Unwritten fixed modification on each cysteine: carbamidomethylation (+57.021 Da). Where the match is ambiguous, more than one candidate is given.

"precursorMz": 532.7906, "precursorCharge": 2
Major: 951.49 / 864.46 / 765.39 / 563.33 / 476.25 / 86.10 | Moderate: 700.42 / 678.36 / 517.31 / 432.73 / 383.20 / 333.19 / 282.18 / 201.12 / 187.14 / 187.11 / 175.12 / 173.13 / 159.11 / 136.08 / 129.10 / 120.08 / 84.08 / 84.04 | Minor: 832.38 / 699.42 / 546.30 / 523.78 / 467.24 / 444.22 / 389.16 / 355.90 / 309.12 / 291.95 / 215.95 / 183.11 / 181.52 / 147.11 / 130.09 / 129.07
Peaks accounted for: 175.12 = y1; 563.33 = y4; 678.36 = y5; 765.39 = y6; 383.20 = y6(2+); 864.46 = y7; 432.73 = y7(2+); 951.49 = y8; 476.25 = y8(2+); 201.12 = b2; 546.30 = y4-NH3; 467.24 = y8-H2O(2+); 183.11 = b2-H2O; 282.18 = b3-H2O; 173.13 = a2; 159.11 = internal SV-CO; 187.11 = internal SV; 84.08 = imm K-NH3; 86.10 = imm L/I; 136.08 = imm Y
Ranked matches: {"ISVSDPYKR": 0.99}
Modifications: none | Formula: C47H77N13O15 | Monoisotopic mass: 1063.5662 Da | Matched intensity: 83% | Bonds covered: 6 of 8 | Species: Pisum sativum | Neutral mass: 1063.567 Da | Order taken from the database: P6-K8

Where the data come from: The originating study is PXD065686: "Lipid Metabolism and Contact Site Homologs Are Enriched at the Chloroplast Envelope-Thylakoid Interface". The analysed material came from Lathyrus oleraceus. Recorded for this sample: material: chloroplast membrane fraction; extract: sucrose gradient membrane fraction, in-gel tryptic digest. The enzyme used for digestion was trypsin. The mass spectrometer was Orbitrap Eclipse.